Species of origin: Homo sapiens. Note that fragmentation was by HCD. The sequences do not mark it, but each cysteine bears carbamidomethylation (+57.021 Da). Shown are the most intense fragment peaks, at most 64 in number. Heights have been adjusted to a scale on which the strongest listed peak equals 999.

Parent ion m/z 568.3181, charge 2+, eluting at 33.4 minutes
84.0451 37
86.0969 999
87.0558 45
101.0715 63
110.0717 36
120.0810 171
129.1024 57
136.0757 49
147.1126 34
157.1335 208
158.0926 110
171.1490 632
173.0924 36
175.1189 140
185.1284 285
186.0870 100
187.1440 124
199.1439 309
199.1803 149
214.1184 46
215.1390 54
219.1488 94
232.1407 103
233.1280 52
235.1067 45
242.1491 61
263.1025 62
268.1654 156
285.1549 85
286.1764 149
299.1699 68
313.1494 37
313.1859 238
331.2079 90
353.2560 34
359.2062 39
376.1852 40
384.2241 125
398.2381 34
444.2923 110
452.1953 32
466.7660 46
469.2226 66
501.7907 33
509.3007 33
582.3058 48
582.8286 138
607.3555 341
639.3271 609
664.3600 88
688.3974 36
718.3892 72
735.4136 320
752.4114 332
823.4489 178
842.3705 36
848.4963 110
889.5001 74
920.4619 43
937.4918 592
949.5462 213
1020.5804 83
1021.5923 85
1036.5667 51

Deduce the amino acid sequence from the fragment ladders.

The precursor ion at m/z 568.3181 carries charge 2+, so its neutral mass is 1134.622 Da.

y ladder, read from the C-terminal end, beginning with water plus a proton (19.018):
y1 175.1189: +156.1011 = R
y3 469.2226: +294.1037 = a gap (could be F + M(+15.99), or M + Y, in either order)
y4 582.3058: +113.0832 = L/I
y5 639.3271: +57.0213 = G
y6 752.4114: +113.0843 = L/I
y7 823.4489: +71.0375 = A
y8 937.4918: +114.0429 = N
y9 1036.5667: +99.0749 = V
Step from the last y ion to MH+: 99.06 = V

b series (read from the N-terminus; start 1.007, a proton):
b2 199.1439: +198.1366 = a mass that would fit V + V
b3 313.1859: +114.0420 = N
b4 384.2241: +71.0382 = A

The steps fix VVNALGL{294.1037}R, where a mass stands for residues that they leave open. Read L as L or I.

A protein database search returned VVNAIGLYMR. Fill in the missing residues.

The gap of 294.1037 is YM, calculated 294.104.
Total: 1134.622 Da calculated, 1134.622 Da from the precursor.

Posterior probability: 99%
Peak labels: imm(L/I) at 86.0969 | a2 at 171.1490 | y5 at 639.3271 | y8 at 937.4918 | y6 at 752.4114 | b2 at 199.1439 | AI internal at 185.1284 | b3 at 313.1859 | AI-CO internal at 157.1335 | y7 at 823.4489 | y1 at 175.1189 | b4 at 384.2241 | y1-NH3 at 158.0926 | NA internal at 186.0870 | VNA internal at 285.1549 | NAI internal at 299.1699 | y3 at 469.2226 | AIG internal at 242.1491 | y9 at 1036.5667 | imm(Y) at 136.0757 | y4 at 582.3058 | VN internal at 214.1184 | imm(N) at 87.0558 | y8-NH3 at 920.4619 | VNAI internal at 398.2381 | y3-NH3 at 452.1953